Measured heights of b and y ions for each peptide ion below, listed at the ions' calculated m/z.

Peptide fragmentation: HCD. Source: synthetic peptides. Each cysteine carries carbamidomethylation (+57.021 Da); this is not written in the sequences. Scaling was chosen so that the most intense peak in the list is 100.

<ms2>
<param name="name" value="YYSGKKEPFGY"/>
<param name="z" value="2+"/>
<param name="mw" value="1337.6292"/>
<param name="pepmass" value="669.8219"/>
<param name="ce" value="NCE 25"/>
<mass_to_charge>182.081 239.103 300.145 327.134 386.171 414.166 471.187 483.224 506.759 550.774 579.285 588.290 599.282 612.266 727.377 740.361 856.420 868.456 925.478 1012.510 1100.541 1157.563 1175.573</mass_to_charge>
<ab>6 8 8 35 2 11 3 25 76 20 17 67 4 5 6 15 21 6 21 100 5 3 7</ab>
<ann>"y1+" "y2+" "b5++" "b2+" "y3+" "b3+" "b4+" "y4+" "y9++" "b9++" "b10++" "y10++" "b5+" "y5+" "b6+" "y6+" "b7+" "y7+" "y8+" "y9+" "b9+" "b10+" "y10+"</ann>
</ms2>

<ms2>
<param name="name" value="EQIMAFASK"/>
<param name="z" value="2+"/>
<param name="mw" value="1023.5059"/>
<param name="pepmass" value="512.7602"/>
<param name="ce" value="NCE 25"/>
<mass_to_charge>147.113 234.145 258.108 305.182 327.668 371.193 384.210 448.239 452.250 523.287 654.328 767.412</mass_to_charge>
<ab>5 13 24 21 2 5 15 1 36 80 100 76</ab>
<ann>"y1+" "y2+" "b2+" "y3+" "y6++" "b3+" "y7++" "y8++" "y4+" "y5+" "y6+" "y7+"</ann>
</ms2>

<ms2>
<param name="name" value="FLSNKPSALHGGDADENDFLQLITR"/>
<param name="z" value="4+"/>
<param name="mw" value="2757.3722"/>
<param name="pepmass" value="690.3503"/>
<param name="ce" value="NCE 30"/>
<mass_to_charge>175.119 261.160 276.167 315.700 348.192 372.242 389.251 445.777 462.235 502.335 504.248 547.262 548.301 585.276 590.330 623.618 630.393 662.836 698.354 743.477 755.868 790.717 820.389 845.452 877.411 890.546 934.924 958.536 1005.573 1008.458 1065.000 1095.595 1129.030</mass_to_charge>
<ab>10 13 25 4 2 4 38 2 2 57 2 1 2 2 4 11 100 5 10 57 37 1 29 2 10 16 81 4 6 23 4 4 3</ab>
<ann>"y1+" "b2+" "y2+" "y5++" "b3+" "y6++" "y3+" "y7++" "b4+" "y4+" "b15+++" "b16+++" "b10++" "b17+++" "b5+" "b18+++" "y5+" "b13++" "b14++" "y6+" "b15++" "b22+++" "b16++" "b8+" "b17++" "y7+" "b18++" "b9+" "y8+" "b19++" "b20++" "b10+" "b21++"</ann>
</ms2>

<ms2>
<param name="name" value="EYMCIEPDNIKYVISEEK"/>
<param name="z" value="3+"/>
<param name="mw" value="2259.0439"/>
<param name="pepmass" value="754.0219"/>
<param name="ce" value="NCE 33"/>
<mass_to_charge>147.113 276.155 293.113 424.154 492.230 605.314 611.838 669.351 704.383 717.877 782.399 838.941 867.446 918.956 984.476 995.541 1108.625 1222.668 1337.695 1434.747</mass_to_charge>
<ab>22 21 39 7 31 23 13 10 18 100 22 21 32 23 10 32 9 3 3 31</ab>
<ann>"y1+" "y2+" "b2+" "b3+" "y4+" "y5+" "y10++" "y11++" "y6+" "y12++" "y13++" "y14++" "y7+" "y15++" "y16++" "y8+" "y9+" "y10+" "y11+" "y12+"</ann>
</ms2>

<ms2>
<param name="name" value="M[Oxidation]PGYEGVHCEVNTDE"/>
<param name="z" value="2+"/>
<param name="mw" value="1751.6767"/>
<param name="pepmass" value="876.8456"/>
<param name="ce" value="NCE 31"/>
<mass_to_charge>148.060 245.095 263.087 302.117 364.135 444.189 465.180 478.178 524.205 577.246 588.726 594.223 638.260 695.282 706.289 745.806 750.313 803.319 866.320 887.372 1003.379 1047.402 1102.447 1159.468 1176.445 1275.513 1288.511 1389.556 1451.574 1508.596 1605.631</mass_to_charge>
<ab>33 100 79 30 46 8 32 39 21 10 87 26 51 70 10 19 31 67 8 27 43 13 7 30 37 50 18 15 17 18 8</ab>
<ann>"y1+" "b2+" "y2+" "b3+" "y3+" "b8++" "b4+" "y4+" "b9++" "y5+" "b10++" "b5+" "b11++" "b12++" "y6+" "b13++" "b7+" "b14++" "y7+" "b8+" "y8+" "b9+" "y9+" "y10+" "b10+" "b11+" "y11+" "b12+" "y12+" "y13+" "b14+"</ann>
</ms2>

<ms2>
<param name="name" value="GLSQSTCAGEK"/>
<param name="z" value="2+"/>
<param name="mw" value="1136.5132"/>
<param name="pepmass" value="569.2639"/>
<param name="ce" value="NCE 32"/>
<mass_to_charge>147.113 171.113 258.145 276.155 333.177 386.203 404.214 440.695 473.235 484.211 564.245 665.292 734.314 752.324 862.372 880.383 967.415</mass_to_charge>
<ab>6 27 10 2 13 1 12 3 1 4 16 30 6 100 3 16 47</ab>
<ann>"y1+" "b2+" "b3+" "y2+" "y3+" "b4+" "y4+" "y8++" "b5+" "y9++" "y5+" "y6+" "b7+" "y7+" "b9+" "y8+" "y9+"</ann>
</ms2>

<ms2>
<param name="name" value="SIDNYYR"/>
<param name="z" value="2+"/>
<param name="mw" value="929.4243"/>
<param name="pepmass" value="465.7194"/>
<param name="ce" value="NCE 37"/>
<mass_to_charge>175.119 201.123 338.182 501.246 615.289 730.315</mass_to_charge>
<ab>51 16 23 15 59 100</ab>
<ann>"y1+" "b2+" "y2+" "y3+" "y4+" "y5+"</ann>
</ms2>

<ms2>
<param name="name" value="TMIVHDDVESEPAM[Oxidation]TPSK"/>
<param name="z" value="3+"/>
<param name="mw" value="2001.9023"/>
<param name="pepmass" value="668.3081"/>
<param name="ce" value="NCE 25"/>
<mass_to_charge>233.095 331.198 346.180 374.189 406.684 432.245 456.218 482.226 520.740 546.747 564.255 579.281 582.307 628.777 650.318 697.334 747.371 779.838 812.361 829.372 876.413 885.914 911.429 963.445 1040.472 1092.488 1127.504 1256.546</mass_to_charge>
<ab>10 5 3 76 2 4 2 1 7 2 5 3 2 2 7 1 100 1 8 1 5 5 17 11 19 3 7 12</ab>
<ann>"b2+" "y3+" "b3+" "y7++" "b7++" "y4+" "b8++" "y9++" "b9++" "y10++" "b10++" "y5+" "b5+" "b11++" "y6+" "b6+" "y7+" "y14++" "b7+" "y15++" "y8+" "y16++" "b8+" "y9+" "b9+" "y10+" "b10+" "b11+"</ann>
</ms2>

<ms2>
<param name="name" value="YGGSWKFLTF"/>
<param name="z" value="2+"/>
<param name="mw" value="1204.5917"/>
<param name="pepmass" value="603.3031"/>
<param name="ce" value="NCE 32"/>
<mass_to_charge>166.086 221.092 267.134 278.114 365.146 413.698 551.225 655.381 679.320 826.388 841.461 939.472 985.514 1040.520 1042.536</mass_to_charge>
<ab>100 43 77 14 6 2 7 17 14 35 8 29 5 9 17</ab>
<ann>"y1+" "b2+" "y2+" "b3+" "b4+" "b7++" "b5+" "y5+" "b6+" "b7+" "y6+" "b8+" "y8+" "b9+" "y9+"</ann>
</ms2>

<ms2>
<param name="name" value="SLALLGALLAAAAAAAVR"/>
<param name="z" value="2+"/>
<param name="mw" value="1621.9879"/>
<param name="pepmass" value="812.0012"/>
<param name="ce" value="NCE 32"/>
<mass_to_charge>175.119 201.123 272.160 274.187 345.224 385.245 416.262 487.299 498.329 555.350 558.336 626.387 629.373 700.410 739.471 771.447 852.555 884.531 923.592 997.615 1065.667 1068.652 1125.674 1238.758 1351.842 1422.879</mass_to_charge>
<ab>22 22 67 4 7 37 9 19 10 4 25 20 36 57 14 92 5 72 4 45 2 25 100 31 4 2</ab>
<ann>"y1+" "b2+" "b3+" "y2+" "y3+" "b4+" "y4+" "y5+" "b5+" "b6+" "y6+" "b7+" "y7+" "y8+" "b8+" "y9+" "b9+" "y10+" "b10+" "y11+" "b12+" "y12+" "y13+" "y14+" "y15+" "y16+"</ann>
</ms2>

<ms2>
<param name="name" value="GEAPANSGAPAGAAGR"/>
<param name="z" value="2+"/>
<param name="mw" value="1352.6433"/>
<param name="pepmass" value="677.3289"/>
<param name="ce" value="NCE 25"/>
<mass_to_charge>187.071 232.140 258.108 303.178 355.161 426.198 431.236 548.778 584.297 599.326 627.273 670.363 727.385 755.332 814.417 928.460 999.497 1096.549</mass_to_charge>
<ab>4 2 4 2 1 2 2 100 29 27 3 4 13 5 11 8 3 7</ab>
<ann>"b2+" "y2+" "b3+" "y3+" "b4+" "b5+" "y5+" "y13++" "y14++" "y7+" "b7+" "y8+" "y9+" "b9+" "y10+" "y11+" "y12+" "y13+"</ann>
</ms2>

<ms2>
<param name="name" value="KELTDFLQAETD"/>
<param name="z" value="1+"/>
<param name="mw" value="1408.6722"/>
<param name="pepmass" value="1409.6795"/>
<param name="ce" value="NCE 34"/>
<mass_to_charge>235.092 258.145 371.229 472.277 563.231 587.304 676.315 734.372 823.383 847.456 975.515 1046.552 1175.594 1276.642</mass_to_charge>
<ab>3 17 36 23 9 80 11 76 5 100 60 54 35 12</ab>
<ann>"y2+" "b2+" "b3+" "b4+" "y5+" "b5+" "y6+" "b6+" "y7+" "b7+" "b8+" "b9+" "b10+" "b11+"</ann>
</ms2>

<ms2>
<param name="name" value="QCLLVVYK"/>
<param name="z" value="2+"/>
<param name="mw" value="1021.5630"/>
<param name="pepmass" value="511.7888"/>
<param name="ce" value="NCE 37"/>
<mass_to_charge>147.113 289.096 310.176 402.181 409.245 508.313 515.265 614.333 621.397 734.481 894.512</mass_to_charge>
<ab>53 10 100 6 43 33 4 2 26 16 3</ab>
<ann>"y1+" "b2+" "y2+" "b3+" "y3+" "y4+" "b4+" "b5+" "y5+" "y6+" "y7+"</ann>
</ms2>